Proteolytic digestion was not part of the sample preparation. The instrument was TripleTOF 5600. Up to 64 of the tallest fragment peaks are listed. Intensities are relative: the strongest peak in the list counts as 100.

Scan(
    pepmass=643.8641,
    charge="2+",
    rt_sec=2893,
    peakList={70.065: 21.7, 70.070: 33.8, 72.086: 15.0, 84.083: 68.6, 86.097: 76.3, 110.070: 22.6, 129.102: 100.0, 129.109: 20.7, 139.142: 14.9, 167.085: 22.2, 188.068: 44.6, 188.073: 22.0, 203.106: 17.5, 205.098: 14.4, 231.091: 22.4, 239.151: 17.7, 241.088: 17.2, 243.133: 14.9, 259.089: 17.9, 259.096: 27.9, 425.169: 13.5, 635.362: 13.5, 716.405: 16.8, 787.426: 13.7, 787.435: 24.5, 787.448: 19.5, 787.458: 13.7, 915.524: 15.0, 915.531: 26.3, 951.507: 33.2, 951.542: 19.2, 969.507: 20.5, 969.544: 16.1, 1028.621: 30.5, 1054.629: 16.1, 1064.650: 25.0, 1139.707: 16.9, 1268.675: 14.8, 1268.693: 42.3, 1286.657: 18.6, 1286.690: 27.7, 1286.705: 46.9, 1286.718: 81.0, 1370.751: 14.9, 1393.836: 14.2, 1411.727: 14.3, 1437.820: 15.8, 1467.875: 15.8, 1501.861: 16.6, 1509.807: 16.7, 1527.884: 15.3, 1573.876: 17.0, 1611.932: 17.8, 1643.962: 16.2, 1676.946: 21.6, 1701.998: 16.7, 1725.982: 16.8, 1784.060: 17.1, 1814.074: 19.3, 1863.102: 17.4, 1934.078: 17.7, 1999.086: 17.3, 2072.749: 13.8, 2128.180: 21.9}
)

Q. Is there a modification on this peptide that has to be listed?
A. No, none.

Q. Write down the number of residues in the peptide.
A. 10 residues.

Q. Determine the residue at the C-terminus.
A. Tryptophan (W).

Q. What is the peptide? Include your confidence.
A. EELKARIELW
Certainty: near certain
Alternative assignments: none close

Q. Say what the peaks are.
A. {"86.10": "immonium L/I", "1286.71": "prec", "1028.62": "y(8)", "915.53": "y(7)", "787.45": "y(6)", "951.54": "b(8)-H2O", "259.09": "b(2)", "716.41": "y(5)", "969.54": "b(8)", "205.10": "y(1)"}